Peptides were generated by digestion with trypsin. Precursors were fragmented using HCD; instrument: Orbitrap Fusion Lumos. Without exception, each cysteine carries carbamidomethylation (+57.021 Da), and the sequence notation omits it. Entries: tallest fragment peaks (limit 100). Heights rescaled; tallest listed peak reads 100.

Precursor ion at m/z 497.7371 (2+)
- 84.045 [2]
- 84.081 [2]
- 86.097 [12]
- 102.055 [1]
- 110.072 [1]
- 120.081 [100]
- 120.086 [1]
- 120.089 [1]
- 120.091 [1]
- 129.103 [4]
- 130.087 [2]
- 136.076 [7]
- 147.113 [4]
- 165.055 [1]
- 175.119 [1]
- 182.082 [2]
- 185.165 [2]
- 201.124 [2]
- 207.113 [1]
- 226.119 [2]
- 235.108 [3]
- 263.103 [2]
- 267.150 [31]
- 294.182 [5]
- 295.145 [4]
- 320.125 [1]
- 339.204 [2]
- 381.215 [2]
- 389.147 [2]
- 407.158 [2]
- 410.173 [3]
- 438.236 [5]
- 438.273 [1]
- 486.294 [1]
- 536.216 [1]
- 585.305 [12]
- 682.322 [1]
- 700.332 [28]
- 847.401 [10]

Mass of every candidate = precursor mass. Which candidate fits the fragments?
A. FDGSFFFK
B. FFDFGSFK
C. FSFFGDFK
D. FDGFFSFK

It is B, FFDFGSFK.

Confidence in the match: very high
Identified fragments:
120.081 immonium F
267.150 a(2)
700.332 y(6)
585.305 y(5)
847.401 y(7)
438.236 y(4)
294.182 y(2)
129.103 y(1)-H2O
147.113 y(1)
295.145 b(2)
410.173 b(3)
235.108 internal-SF
84.081 immonium K-NH3
263.103 internal-FD
381.215 y(3)
407.158 internal-DFGS
130.087 y(1)-NH3
207.113 internal-SF-CO
320.125 internal-DFG
682.322 y(6)-H2O